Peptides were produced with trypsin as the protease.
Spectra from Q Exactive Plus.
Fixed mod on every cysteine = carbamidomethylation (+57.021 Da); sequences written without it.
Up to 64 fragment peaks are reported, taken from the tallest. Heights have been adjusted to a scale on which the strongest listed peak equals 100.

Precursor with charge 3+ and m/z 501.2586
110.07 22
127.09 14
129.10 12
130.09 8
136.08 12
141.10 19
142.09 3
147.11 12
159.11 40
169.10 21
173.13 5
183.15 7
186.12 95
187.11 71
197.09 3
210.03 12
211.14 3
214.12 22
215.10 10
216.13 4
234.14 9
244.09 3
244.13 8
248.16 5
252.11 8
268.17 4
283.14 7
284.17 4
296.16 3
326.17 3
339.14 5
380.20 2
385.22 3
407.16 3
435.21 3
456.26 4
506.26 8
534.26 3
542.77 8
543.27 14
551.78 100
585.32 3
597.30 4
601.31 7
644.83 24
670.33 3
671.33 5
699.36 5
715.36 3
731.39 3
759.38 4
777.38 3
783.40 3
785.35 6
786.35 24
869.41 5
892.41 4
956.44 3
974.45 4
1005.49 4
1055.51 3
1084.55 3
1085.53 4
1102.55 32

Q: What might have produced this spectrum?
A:
1. NVSVPIDRDTGNSK, very high, 99%

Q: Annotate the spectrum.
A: {"y1-H2O": 129.10, "y1-NH3": 130.09, "y1": 147.11, "internal VS-CO": 159.11, "internal VS-H2O": 169.10, "internal PI-CO": 183.15, "a2": 186.12, "internal VS": 187.11, "b2-NH3": 197.09, "internal PI": 211.14, "b2": 214.12, "y2-H2O": 216.13, "y2": 234.14, "b3-H2O": 283.14, "internal PID": 326.17, "internal IDR": 385.22, "y5": 506.26, "y10-H2O^2": 542.77, "y10-NH3^2": 543.27, "y10^2": 551.78, "internal PIDRD": 597.30, "y11^2": 601.31, "y12^2": 644.83, "y7-H2O": 759.38, "y7": 777.38, "y8": 892.41, "y9": 1005.49, "y10-H2O": 1084.55, "y10-NH3": 1085.53, "y10": 1102.55}